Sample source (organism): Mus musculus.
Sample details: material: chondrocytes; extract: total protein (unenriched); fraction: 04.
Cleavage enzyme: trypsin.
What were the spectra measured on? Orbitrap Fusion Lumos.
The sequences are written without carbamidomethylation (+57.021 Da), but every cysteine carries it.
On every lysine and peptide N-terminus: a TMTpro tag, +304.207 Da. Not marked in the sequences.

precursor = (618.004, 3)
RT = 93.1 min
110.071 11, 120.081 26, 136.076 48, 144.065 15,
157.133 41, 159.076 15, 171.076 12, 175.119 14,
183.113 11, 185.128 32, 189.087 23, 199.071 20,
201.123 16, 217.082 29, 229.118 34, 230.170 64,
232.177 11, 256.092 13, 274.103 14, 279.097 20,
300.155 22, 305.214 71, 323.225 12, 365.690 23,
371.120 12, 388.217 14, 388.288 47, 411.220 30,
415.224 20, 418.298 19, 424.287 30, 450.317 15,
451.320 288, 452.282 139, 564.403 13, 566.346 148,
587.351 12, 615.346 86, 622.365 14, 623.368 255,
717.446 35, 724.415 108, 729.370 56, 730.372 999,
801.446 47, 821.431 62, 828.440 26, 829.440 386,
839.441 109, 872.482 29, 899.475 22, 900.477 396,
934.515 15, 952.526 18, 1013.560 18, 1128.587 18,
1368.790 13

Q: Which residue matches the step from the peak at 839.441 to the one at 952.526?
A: Gap: 113.085 | Match: leucine or isoleucine (L/I) | Residue mass: 113.084

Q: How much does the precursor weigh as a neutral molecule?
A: By the relation M = (m/z − 1.00728) × 3, M is 1850.990 Da.

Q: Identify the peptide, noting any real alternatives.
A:
#1 FYDVALDTGDK | 0.99

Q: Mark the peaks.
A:
120.08: immonium F
136.08: immonium Y
157.13: internal-AL-CO
159.08: internal-TG
185.13: internal-AL
189.09: internal-DT-CO
199.07: internal-DT-H2O
201.12: internal-LD-CO
217.08: internal-DT
229.12: internal-LD
256.09: internal-DTG-H2O
274.10: internal-DTG
279.10: internal-YD
300.16: internal-ALD
305.21: intact tag
411.22: y5-H2O^2
424.29: a1
451.32: y1
452.28: b1
566.35: y2
587.35: a2
615.35: b2
623.37: y3
724.42: y4
730.37: b3
801.45: a4
821.43: y5-H2O
829.44: b4
839.44: y5
872.48: a5
900.48: b5
934.52: y6-H2O
952.53: y6
1013.56: b6
1128.59: b7

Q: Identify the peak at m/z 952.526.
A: The ion y6 accounts for m/z 952.526: the last 6 residues (LDTGDK), charge 1+.

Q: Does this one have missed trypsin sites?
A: Missed cleavages: none.

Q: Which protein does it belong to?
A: Cysteine sulfinic acid decarboxylase (Csad, Q9DBE0), residues 342 to 352.